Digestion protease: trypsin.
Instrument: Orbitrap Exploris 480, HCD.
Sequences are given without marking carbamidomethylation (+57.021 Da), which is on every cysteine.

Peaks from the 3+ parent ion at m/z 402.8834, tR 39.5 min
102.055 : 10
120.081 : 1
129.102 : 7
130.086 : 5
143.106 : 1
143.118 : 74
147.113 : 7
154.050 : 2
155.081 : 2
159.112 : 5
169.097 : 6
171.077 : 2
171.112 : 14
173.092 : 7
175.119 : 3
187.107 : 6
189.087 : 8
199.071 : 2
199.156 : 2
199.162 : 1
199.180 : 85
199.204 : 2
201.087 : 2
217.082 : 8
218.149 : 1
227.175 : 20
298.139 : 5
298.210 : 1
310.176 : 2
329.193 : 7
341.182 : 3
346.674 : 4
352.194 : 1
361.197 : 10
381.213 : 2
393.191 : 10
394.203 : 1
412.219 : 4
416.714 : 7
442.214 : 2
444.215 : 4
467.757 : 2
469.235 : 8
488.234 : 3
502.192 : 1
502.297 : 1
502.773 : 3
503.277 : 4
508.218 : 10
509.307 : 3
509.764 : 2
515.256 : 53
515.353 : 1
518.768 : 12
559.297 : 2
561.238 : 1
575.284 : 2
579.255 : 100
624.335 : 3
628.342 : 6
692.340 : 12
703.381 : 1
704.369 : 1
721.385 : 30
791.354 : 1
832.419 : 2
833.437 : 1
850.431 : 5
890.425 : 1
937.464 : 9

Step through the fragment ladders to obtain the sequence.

The precursor at m/z 402.8834 with charge 3+ has a neutral mass of 1205.628 Da.

y-ion series, C-terminus onward, starting at 19.018 (water plus a proton):
y1 147.113: +128.095 = K
y2 310.176: +163.063 = Y
y3 381.213: +71.037 = A
y4 509.307: +128.094 = K
y5 624.335: +115.028 = D
y6 721.385: +97.050 = P
y7 850.431: +129.046 = E
y8 937.464: +87.033 = S
Interval from the last y ion to the full peptide (MH+): 269.17 = a mass that would fit L/I + R

From these steps alone: [269.17 Da]SEPDKAYK.

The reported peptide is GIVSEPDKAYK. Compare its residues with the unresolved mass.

269.17 Da is GIV, whose residues add up to 269.174.
Its calculated mass is 1205.629 Da, and the precursor gives 1205.628.

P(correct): 99%
Peak labels: 102.06 -> imm. E, 129.10 -> y1-H2O, 130.09 -> y1-NH3, 143.12 -> a2, 147.11 -> y1, 171.11 -> b2, 310.18 -> y2, 341.18 -> int PDK, 352.19 -> y6-H2O²⁺, 361.20 -> y6²⁺, 381.21 -> y3, 412.22 -> int PDKA, 416.71 -> y7-H2O²⁺, 469.24 -> y8²⁺, 509.31 -> y4, 509.76 -> y9-H2O²⁺, 518.77 -> y9²⁺, 575.28 -> int PDKAY, 624.34 -> y5, 703.38 -> y6-H2O, 721.39 -> y6, 832.42 -> y7-H2O, 850.43 -> y7, 937.46 -> y8
Probably co-isolated: LIADAM[Oxidation]R [z=2] - 175.12 -> y1, 227.18 -> b2, 298.21 -> b3, 393.19 -> y3, 508.22 -> y4, 579.26 -> y5, 692.34 -> y6